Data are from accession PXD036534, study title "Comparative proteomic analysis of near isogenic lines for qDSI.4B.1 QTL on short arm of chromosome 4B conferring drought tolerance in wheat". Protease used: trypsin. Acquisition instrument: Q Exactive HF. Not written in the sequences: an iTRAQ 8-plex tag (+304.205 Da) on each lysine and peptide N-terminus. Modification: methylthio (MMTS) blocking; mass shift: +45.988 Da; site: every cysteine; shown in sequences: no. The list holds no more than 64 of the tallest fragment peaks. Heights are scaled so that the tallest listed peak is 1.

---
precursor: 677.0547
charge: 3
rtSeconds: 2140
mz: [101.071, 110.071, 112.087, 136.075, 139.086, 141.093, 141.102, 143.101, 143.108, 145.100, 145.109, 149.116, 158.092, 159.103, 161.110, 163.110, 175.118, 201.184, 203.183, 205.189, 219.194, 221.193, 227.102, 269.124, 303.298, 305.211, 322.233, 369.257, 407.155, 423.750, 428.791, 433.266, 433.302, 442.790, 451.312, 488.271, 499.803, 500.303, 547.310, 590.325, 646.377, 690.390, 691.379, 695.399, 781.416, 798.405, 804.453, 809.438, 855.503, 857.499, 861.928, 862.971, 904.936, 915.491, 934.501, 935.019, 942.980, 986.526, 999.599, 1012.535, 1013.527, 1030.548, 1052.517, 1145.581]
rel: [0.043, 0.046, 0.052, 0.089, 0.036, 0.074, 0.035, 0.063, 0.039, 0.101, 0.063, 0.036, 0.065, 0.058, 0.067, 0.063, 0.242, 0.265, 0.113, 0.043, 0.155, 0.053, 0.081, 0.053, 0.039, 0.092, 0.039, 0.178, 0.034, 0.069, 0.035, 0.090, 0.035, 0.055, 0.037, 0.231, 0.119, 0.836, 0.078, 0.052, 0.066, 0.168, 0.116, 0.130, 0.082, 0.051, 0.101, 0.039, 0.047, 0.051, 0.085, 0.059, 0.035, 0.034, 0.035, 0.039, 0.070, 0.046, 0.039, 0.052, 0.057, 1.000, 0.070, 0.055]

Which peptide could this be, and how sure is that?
{"KFDPEITSTQVR": "99%"}

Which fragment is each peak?
175.118 (y1), 590.325 (y5), 691.379 (y6), 804.453 (y7), 1030.548 (y9), 1145.581 (y10), 369.257 (b1(2+)), 442.790 (b2(2+)), 999.599 (b3), 500.303 (b3(2+)), 158.092 (y1-17), 915.491 (y8-18), 1012.535 (y9-18), 1013.527 (y9-17), 227.102 (int(PE)), 101.071 (immonium Q), 112.087 (immonium R-17), 305.211 (tag ion)